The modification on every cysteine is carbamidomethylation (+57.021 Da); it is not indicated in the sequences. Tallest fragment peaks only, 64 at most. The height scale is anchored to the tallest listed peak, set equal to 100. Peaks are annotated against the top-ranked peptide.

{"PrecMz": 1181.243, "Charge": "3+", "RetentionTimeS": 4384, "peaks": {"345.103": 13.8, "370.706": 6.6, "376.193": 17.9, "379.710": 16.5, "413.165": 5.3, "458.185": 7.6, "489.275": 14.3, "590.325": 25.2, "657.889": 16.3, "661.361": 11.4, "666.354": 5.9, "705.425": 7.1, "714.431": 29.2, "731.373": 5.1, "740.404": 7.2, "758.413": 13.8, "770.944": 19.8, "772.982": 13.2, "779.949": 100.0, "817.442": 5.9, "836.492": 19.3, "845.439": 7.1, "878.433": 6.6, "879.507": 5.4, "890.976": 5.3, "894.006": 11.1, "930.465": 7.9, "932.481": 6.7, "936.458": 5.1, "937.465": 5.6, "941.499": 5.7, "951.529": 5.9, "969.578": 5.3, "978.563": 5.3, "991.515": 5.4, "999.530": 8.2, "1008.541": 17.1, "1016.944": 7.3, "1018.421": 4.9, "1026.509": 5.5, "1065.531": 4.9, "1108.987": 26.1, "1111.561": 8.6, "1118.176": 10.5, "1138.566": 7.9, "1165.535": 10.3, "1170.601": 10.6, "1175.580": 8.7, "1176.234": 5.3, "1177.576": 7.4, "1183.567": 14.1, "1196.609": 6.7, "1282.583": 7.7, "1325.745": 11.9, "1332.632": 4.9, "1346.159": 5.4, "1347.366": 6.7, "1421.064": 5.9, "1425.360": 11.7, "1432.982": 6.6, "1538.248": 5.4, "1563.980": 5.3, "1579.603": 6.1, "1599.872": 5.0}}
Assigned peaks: y19++ (1108.987) | b13 (1325.745) | y20++ (1165.535) | parent-NH3+++ (1175.580) | y22++ (1282.583) | y17++ (1016.944) | b9 (879.507) | b10 (978.563) | y8 (1018.421)
Candidate sequences:
1. GVQPLLDGVVSFLPSPNEVNNYALDQNNNEER (confidence 60%)
Observed mass: 3540.707 Da

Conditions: Taxon: Arabidopsis thaliana. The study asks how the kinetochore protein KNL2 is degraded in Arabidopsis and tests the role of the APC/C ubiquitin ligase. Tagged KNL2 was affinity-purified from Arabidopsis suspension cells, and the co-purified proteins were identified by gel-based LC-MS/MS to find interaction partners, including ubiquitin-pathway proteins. Digestion enzyme: trypsin. Mass spectrometer: maXis.